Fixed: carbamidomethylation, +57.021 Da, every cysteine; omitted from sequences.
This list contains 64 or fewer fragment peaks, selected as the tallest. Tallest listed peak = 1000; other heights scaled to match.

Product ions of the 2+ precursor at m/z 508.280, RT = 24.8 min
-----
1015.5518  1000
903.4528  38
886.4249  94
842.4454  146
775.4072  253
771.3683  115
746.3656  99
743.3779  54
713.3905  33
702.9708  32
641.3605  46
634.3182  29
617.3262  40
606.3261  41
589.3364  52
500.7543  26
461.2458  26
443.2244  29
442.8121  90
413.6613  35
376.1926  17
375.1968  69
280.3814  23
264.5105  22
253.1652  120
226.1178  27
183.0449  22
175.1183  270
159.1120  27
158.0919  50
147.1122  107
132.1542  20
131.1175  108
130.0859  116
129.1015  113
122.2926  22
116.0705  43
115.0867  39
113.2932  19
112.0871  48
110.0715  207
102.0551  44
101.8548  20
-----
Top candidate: LRELEAER - 0.95
Chemical formula: C42H74N14O15
Theoretical neutral mass: 1014.5458 Da
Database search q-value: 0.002
Protein match: Anaerobic ribonucleoside-triphosphate reductase (HMPREF9195_01533, A0AA87NR67)
Order not fixed by the main ion series: L1-R2, L4-E5, A6-E7
Explained peaks: y1 (175.1183); y3 (375.1968); y5 (617.3262); y6 (746.3656); b5 (641.3605); y1-NH3 (158.0919); y7-NH3++ (443.2244); b2-NH3 (253.1652); p (1015.5518); immonium E (102.0551); immonium R-NH3 (112.0871)

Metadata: Conditions of this sample: material: cell pellet. For digestion, trypsin was used. The peptides were measured on Q Exactive.